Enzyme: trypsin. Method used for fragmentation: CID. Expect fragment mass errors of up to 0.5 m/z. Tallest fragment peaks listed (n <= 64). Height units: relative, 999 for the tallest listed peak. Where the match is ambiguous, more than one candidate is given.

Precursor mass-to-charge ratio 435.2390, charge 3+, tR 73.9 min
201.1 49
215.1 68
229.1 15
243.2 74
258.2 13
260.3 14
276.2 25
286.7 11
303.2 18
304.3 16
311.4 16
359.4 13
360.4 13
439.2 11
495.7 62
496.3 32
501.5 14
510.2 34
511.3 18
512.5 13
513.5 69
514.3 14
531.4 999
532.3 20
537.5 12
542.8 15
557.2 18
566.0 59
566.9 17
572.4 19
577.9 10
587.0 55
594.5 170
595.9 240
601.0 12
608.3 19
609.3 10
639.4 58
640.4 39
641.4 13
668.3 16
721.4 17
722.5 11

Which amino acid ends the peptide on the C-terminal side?
Lysine [K].

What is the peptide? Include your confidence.
LEALASFGPDRK
Estimated confidence: 0.99

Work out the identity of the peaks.
215.1 [a2], 243.2 [b2], 495.7 [y9^2+], 531.4 [y10^2+], 587.0 [y11-18^2+], 595.9 [y11^2+]